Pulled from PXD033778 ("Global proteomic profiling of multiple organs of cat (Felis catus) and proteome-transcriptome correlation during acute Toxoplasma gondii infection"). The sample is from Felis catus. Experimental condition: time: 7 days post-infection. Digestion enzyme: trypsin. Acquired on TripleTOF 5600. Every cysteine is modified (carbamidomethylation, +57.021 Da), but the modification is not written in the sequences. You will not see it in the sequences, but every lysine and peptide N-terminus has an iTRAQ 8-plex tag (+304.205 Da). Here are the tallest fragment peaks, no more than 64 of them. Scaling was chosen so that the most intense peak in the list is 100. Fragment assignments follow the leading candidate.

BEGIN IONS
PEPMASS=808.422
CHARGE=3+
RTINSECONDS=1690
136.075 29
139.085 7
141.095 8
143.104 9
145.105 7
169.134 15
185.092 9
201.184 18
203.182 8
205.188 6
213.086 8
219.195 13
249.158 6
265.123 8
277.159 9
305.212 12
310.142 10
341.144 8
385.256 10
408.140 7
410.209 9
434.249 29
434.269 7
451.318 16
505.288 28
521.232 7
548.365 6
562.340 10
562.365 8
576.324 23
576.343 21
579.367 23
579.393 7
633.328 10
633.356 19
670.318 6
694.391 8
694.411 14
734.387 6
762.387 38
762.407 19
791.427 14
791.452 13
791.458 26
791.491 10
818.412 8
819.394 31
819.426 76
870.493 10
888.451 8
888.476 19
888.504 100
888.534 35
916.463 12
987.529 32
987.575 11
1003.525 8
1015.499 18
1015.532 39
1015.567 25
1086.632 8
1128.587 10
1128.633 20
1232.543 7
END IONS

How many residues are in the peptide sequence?
Length: 17 residues.

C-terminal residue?
Lysine [K].

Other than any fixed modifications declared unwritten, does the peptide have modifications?
No.

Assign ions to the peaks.
mz,ion
136.075,imm. Y
185.092,internal DP-CO
213.086,internal DP
305.212,intact tag
341.144,internal PDQ
408.140,internal YED
434.249,b_1+
451.318,y_1+
505.288,b_2+
562.340,y_2-NH3+
576.324,b_3+
579.367,y_2+
633.356,b_4+
694.411,y_3+
762.387,b_5+
791.458,y_4+
819.426,b_6+
870.493,y_5-H2O+
888.504,y_5+
916.463,b_7+
1003.525,y_6+
1015.532,b_8+
1128.633,b_9+

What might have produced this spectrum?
{"EAAGEGPVLYEDPPDQK": "99%"}